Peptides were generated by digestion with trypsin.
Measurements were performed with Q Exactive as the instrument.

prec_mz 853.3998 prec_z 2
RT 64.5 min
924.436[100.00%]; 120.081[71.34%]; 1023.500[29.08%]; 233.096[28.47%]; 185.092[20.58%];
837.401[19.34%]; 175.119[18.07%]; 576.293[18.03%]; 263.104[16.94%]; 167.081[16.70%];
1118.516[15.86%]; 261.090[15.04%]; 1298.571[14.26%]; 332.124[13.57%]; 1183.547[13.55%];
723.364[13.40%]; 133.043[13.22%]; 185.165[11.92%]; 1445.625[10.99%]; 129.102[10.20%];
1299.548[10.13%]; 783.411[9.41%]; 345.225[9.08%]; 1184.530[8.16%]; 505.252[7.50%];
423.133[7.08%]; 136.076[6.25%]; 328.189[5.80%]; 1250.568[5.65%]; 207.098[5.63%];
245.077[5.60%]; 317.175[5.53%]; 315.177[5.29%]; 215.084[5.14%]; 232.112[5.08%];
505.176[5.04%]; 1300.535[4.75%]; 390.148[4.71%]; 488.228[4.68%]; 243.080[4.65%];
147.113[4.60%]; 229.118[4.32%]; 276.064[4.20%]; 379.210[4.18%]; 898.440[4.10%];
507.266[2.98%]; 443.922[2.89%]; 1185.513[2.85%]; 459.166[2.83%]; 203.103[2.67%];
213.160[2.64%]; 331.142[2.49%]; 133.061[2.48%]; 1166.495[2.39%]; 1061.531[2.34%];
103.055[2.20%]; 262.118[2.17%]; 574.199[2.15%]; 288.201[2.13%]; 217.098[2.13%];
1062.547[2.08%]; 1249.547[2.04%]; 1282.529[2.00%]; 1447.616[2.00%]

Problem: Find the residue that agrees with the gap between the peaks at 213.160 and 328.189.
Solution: They sit 115.029 apart, and that matches aspartate (D) (residue mass 115.027).

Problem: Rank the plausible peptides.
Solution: VLDEMGYDYIQFGR
Confidence: firm, 99%

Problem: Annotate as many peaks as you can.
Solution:
immonium F	120.08
immonium Y	136.08
y1	175.12
a2	185.17
b2	213.16
b3	328.19
y3	379.21
y4	507.27
y6	783.41
y7	898.44
y9	1118.52
y10	1249.55
Probable second peptide in the scan: EMFDC[Carbamidomethyl]VSNFAC[Carbamidomethyl]GLR, 2+, precursor 853.36. Ions: b2 261.09, y2 288.20, y3 345.23, y4 505.25, y5 576.29, y6 723.36, y7 837.40, y8 924.44, y9 1023.50, y12 1445.63